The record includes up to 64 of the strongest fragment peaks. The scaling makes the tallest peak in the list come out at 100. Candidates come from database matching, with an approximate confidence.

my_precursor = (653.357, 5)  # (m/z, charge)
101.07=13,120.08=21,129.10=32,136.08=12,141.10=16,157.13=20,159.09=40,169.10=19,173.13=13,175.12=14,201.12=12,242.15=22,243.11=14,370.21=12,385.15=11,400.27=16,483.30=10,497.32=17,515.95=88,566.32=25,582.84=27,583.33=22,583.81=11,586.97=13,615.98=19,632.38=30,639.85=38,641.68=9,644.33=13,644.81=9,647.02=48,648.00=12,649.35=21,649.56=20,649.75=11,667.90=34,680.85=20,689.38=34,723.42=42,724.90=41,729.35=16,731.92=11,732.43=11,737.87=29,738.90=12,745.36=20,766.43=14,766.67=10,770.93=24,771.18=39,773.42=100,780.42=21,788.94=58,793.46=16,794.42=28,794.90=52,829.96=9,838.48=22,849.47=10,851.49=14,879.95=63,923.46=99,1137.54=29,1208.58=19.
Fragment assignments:
imm(Q) 101.07
imm(F) 120.08
y1-H2O 129.10
b2 242.15
b3 370.21
y3 400.27
b4 483.30
y4 497.32
y10++ 582.84
y11++ 632.38
y12++ 667.90
b12++ 680.85
y6 723.42
b13-NH3++ 729.35
y13++ 731.92
b13++ 737.87
y14++ 788.94
b14++ 794.42
y15-NH3++ 829.96
y15++ 838.48
b8-H2O 851.49
Likeliest peptide: LQQLSGNKESFQNLVNQAVAEIKPEPPRK (confident)
Mods: none
Elemental formula: C143H236N42O45
Monoisotopic mass: 3261.7470 Da
Matched intensity: 30%
Backbone bonds with an ion: 14 of 28
Residues the ladder does not order: L1-Q2, S5-Q12, A20-K23, P24-E25, P27-K29

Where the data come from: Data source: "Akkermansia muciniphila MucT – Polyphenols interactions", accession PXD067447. Derived from Akkermansia muciniphila ATCC BAA-835. Sample conditions: strain: MucT (ATCC BAA-835); material: cells; medium: basal medium; treatment: vehicle control; time: 21 h. The digestion used trypsin. Instrument: Orbitrap Exploris 480 (fragmentation by HCD).